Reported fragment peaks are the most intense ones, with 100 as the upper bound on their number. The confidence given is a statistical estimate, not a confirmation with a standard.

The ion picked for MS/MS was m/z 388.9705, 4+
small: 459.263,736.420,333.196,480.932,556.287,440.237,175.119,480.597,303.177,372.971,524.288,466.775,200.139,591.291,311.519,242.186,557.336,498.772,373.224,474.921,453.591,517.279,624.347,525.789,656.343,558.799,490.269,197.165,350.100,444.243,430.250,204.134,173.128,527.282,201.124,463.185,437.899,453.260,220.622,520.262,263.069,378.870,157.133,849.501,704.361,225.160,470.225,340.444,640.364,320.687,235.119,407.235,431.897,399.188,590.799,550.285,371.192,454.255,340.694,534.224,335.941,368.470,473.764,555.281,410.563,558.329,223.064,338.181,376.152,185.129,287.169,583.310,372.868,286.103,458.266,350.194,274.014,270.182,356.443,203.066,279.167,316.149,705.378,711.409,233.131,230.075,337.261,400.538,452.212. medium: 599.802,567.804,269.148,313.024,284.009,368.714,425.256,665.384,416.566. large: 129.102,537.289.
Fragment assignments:
mz,ion
175.12,y1
303.18,y2
440.24,y3
220.62,y3 2+
537.29,y4
269.15,y4 2+
665.38,y5
333.20,y5 2+
736.42,y6
368.71,y6 2+
849.50,y7
425.26,y7 2+
498.77,y8 2+
556.29,y9 2+
371.19,y9 3+
599.80,y10 2+
656.34,y11 2+
437.90,y11 3+
480.60,y12 3+
242.19,b2
279.17,b5 2+
704.36,b6
520.26,y4-NH3
466.78,y8-CH4SO 2+
524.29,y9-CH4SO 2+
567.80,y10-CH4SO 2+
590.80,y10-H2O 2+
591.29,y10-NH3 2+
624.35,y11-CH4SO 2+
225.16,b2-NH3
337.26,b3-H2O
640.36,b6-CH4SO
372.97,precursor-CH4SO 4+
157.13,int. LA-CO
173.13,int. LS-CO
185.13,int. LA
200.14,int. AK
201.12,int. LS
203.07,int. SD
235.12,int. PH
263.07,int. DM[Oxidation]
316.15,int. LSD
350.10,int. SDM[Oxidation]
376.15,int. DM[Oxidation]L
444.24,int. KLSD
463.19,int. LSDM[Oxidation]
373.22,precursor-CH4SO 4+ isotope
480.93,y12 3+ isotope
Best match: LKLSDM[Oxidation]LAKPHQR
Confidence in the match: 0.99
Modified residues: oxidation on M6
Molecular formula: C67H117N21O19S
Mass error: -1.7 ppm
Share of listed intensity explained: 58%
Bonds covered: 12 of 12
Protein match: Pleckstrin homology domain-containing family G member 5 (PLEKHG5, O94827)
Species: Homo sapiens
Measured neutral mass: 1551.853 Da
Residues whose order the peaks leave open: none

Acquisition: Sampled organism(s): Homo sapiens. Enzyme: trypsin. Ion dissociation was performed by HCD.